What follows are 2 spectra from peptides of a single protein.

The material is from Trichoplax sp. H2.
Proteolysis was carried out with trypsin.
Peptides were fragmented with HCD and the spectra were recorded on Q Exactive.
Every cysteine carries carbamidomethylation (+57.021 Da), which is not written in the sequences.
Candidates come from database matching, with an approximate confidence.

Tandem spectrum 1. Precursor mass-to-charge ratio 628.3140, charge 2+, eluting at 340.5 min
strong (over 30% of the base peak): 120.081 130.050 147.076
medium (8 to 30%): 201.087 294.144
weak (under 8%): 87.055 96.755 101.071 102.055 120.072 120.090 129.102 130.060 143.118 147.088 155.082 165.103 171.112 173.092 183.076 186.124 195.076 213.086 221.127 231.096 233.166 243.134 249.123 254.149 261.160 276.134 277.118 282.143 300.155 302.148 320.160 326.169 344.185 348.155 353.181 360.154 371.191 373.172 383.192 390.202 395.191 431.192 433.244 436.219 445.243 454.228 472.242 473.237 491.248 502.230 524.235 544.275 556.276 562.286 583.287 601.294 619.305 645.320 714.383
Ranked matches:
1. EAVATFLETFQ	very strong, 99%
Assigned peaks:
y1 147.076
y2 294.144
y3 395.191
y4 524.235
b2 201.087
b3 300.155
b4 371.191
b5 472.242
b6 619.305
y1-NH3 130.050
y2-H2O 276.134
y2-NH3 277.118
b2-H2O 183.076
b3-H2O 282.143
b4-H2O 353.181
b5-H2O 454.228
b6-H2O 601.294
b7-H2O 714.383
a1 102.055
a2 173.092
internal AV-CO 143.118
internal AV 171.112
internal ET-H2O 213.086
internal TF-CO 221.127
internal ET 231.096
internal FL-CO 233.166
internal LE 243.134
internal TF 249.123
internal FL 261.160
internal ATF-H2O 302.148
internal ATF 320.160
internal FLE 390.202
internal ATFL 433.244
internal TFLE 491.248
imm Q 101.071
imm F 120.081

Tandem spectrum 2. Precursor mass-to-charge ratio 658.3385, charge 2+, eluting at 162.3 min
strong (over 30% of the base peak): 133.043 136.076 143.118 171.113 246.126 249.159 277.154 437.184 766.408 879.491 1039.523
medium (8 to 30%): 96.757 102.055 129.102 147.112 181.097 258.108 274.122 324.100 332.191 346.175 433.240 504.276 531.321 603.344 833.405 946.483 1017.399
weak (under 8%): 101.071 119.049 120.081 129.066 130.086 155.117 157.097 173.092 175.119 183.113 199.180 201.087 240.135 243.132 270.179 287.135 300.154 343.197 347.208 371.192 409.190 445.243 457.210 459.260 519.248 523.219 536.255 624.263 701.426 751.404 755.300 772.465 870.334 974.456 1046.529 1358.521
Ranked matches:
1. LYCIYVATGQK	very strong, 99%
Assigned peaks:
y1 147.112
y3 332.191
y4 433.240
y5 504.276
y6 603.344
y7 766.408
y8 879.491
y9 1039.523
b2 277.154
b3 437.184
y1-H2O 129.102
y1-NH3 130.086
a2 249.159
a3 409.190
internal AT 173.092
internal CI-CO 246.126
internal CI 274.122
internal TGQ 287.135
internal YC 324.100
internal CIYV 536.255
imm Q 101.071
imm C(cam) 133.043
imm Y 136.076
Probable second peptide in the scan: GLEFDMTSCEK, charge 2, m/z 658.78; its peaks: b2 171.113, b3 300.154, y4 523.219, y5 624.263, y6 755.300, y7 870.334, y8 1017.399

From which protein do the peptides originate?
ATP synthase subunit alpha (TRIADDRAFT_63713, B3RR48, Trichoplax adhaerens).

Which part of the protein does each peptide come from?
LYCIYVATGQK (143-153), EAVATFLETFQ (443-453).

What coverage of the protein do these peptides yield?
The covered part amounts to 22 of 453 residues (5%).